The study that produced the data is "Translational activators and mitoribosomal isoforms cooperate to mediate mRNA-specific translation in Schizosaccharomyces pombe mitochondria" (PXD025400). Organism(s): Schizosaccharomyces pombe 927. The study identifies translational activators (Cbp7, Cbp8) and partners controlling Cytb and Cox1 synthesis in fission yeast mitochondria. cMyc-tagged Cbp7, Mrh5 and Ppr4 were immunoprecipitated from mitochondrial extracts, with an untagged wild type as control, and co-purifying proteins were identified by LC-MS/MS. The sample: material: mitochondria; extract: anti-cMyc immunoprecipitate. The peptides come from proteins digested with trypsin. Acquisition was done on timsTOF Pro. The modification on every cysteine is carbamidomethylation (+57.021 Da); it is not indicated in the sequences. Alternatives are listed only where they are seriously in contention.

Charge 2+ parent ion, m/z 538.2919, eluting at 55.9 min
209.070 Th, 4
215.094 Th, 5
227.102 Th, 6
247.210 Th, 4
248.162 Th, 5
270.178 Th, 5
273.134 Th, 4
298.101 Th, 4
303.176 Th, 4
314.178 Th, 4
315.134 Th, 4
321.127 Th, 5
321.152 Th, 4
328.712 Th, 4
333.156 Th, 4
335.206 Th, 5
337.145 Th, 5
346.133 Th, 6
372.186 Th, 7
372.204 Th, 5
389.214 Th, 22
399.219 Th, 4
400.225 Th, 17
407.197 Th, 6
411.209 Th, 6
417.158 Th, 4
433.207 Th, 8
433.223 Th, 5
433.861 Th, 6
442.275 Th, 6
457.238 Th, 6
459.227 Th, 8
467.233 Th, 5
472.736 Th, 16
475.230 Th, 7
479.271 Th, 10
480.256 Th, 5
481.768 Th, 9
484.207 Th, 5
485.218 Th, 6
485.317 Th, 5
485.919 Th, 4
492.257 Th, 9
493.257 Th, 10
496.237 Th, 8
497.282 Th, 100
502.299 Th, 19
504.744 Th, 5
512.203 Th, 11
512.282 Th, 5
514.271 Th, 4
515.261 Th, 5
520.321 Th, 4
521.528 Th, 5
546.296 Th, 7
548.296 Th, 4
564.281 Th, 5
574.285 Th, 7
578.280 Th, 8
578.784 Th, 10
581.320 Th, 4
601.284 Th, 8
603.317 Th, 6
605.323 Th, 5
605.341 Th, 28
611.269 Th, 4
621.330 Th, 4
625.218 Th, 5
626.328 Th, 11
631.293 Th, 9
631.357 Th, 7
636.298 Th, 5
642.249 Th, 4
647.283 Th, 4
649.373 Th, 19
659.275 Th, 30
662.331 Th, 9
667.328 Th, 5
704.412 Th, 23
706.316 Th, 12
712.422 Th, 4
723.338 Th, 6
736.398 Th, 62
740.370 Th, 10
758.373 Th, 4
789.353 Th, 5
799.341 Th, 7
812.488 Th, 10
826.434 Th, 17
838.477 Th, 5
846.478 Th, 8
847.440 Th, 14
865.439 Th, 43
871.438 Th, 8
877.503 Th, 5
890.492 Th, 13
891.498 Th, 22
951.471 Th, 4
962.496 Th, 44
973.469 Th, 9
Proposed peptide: LPESFIGQGK - 99%
Modified residues: none
Error: -1.6 ppm
Explained intensity: 25%
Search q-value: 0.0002
Source protein: AP-1 complex subunit beta-1 (apl2, O43079)
Protein's organism: Schizosaccharomyces pombe
Precursor neutral mass: 1074.569 Da
Residues whose order the peaks leave open: G7-K10
Peaks accounted for: y4-NH3 (372.186), y4 (389.214), y8++ (433.223), y5 (502.299), a5 (546.296), b5 (574.285), y6 (649.373), y7 (736.398), y8-H2O (847.440), y8 (865.439), y9 (962.496)